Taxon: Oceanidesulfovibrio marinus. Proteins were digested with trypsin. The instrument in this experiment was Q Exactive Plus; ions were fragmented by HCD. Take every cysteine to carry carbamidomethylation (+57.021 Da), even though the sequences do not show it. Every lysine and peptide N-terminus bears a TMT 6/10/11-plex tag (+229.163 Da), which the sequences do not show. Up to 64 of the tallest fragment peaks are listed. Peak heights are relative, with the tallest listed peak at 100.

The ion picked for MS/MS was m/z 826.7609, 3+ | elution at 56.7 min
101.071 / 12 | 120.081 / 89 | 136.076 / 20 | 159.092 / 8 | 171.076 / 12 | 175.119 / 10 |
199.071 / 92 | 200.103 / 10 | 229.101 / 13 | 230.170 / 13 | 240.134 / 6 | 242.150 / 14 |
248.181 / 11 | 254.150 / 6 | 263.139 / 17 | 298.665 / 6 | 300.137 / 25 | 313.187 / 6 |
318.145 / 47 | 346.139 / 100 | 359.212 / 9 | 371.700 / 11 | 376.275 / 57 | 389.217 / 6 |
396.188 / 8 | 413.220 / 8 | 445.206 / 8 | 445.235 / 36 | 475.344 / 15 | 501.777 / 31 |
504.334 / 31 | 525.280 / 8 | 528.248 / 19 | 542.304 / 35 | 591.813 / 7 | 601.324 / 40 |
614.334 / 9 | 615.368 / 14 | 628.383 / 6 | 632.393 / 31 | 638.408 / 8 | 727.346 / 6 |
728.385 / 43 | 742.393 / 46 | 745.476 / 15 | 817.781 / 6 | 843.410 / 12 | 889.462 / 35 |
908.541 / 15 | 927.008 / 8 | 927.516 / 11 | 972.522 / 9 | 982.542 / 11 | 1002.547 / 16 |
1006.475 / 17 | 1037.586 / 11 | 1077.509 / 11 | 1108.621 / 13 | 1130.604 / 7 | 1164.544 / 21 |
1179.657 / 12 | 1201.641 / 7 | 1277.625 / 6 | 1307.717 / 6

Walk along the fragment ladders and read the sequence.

From precursor m/z 826.7609 and charge 3+, the neutral mass comes to 2477.261 Da.

Stepping through the y ions from the C-terminus, beginning from water plus a proton (19.018):
y1 175.119: +156.101 = R
y 542.304: +367.185 = an unread stretch
y 728.385: +186.081 = W
y 843.410: +115.025 = D
y 1006.475: +163.065 = Y
y 1077.509: +71.034 = A
y 1164.544: +87.035 = S
y 1277.625: +113.081 = L/I
Last y -> MH+ (whole peptide): 1200.64 = an unread stretch

From the N-terminus, the b series, with one proton (1.007) as its origin:
b1 359.212: +358.205 = E with the terminal +229.16
b 614.334: +255.122 = an unread stretch
b 742.393: +128.059 = Q
b 889.462: +147.069 = F
b 1002.547: +113.085 = L/I
b 1130.604: +128.057 = Q
b 1201.641: +71.037 = A

That gives E<255.122>QFLQALSAYDW<367.185>R; these steps do not settle the rest. L is written for L/I.

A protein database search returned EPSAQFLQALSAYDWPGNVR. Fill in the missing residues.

255.122: PSA, 255.122 by calculation
367.185: PGNV, 367.186 by calculation
Its calculated mass is 2477.254 Da, and the precursor gives 2477.261.

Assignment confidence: 0.99
Peak assignments:
imm(F): 120.081
b5: 742.393
y6: 728.385
b6: 889.462
y5: 542.304
y10: 1164.544
imm(Y): 136.076
y8: 1006.475
b7: 1002.547
tag ion: 230.170
y7: 843.410
imm(Q): 101.071
y9: 1077.509
y1: 175.119
b1: 359.212
b4: 614.334
imm(W): 159.092
b8: 1130.604
b9: 1201.641
int. LQA: 313.187
y11: 1277.625
int. QFL: 389.217
Probable second peptide in the scan: GIIDAGTDIDALITDQYVK (3+, m/z 827.13): y1 376.275, y2 475.344, b4 628.383, y3 638.408, b8 972.522, y6 982.542